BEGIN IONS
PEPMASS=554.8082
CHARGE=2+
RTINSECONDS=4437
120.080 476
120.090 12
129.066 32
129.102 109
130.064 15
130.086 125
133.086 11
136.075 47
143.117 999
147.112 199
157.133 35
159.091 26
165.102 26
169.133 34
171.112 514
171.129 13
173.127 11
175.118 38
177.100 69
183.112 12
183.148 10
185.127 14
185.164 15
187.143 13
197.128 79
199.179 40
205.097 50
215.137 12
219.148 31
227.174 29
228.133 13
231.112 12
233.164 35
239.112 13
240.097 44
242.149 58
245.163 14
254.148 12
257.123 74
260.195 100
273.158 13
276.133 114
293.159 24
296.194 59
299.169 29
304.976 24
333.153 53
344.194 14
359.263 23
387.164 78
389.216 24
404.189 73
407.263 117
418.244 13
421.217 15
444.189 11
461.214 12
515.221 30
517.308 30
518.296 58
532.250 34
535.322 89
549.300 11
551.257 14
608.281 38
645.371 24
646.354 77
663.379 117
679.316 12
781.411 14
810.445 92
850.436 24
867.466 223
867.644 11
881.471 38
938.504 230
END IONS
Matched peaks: 147.11 (y1), 260.20 (y2), 407.26 (y3), 535.32 (y4), 663.38 (y5), 810.45 (y6), 867.47 (y7), 938.50 (y8), 171.11 (b2), 242.15 (b3), 299.17 (b4), 129.10 (y1-H2O), 130.09 (y1-NH3), 517.31 (y4-H2O), 518.30 (y4-NH3), 646.35 (y5-NH3), 850.44 (y7-NH3), 143.12 (a2), 129.07 (int(AG)), 157.13 (int(LA-CO)), 177.10 (int(GF-CO)), 185.13 (int(LA)), 205.10 (int(GF)), 257.12 (int(QQ)), 276.13 (int(FQ)), 333.15 (int(GFQ)), 389.22 (int(QFL)), 404.19 (int(FQQ)), 461.21 (int(GFQQ)), 551.26 (int(FQQF)), 120.08 (Imm-F)
Match: GLAGFQQFLK (99%)
Formula: C53H81N13O13
Error: -5.3 ppm
Explained intensity: 79%
Cleavages seen: 8 of 9
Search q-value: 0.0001
Protein: ATP-dependent DNA helicase DDX11 (Ddx11, Q6AXC6)
Measured neutral mass: 1107.602 Da
Residues whose order the peaks leave open: G1-L2

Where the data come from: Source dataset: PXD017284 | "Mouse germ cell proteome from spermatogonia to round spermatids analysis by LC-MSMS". Species of origin: Mus musculus. Sample details: material: male germ cells; fraction: fraction 5. The enzyme used for digestion was trypsin. Instrument: Q Exactive HF (fragmentation by HCD).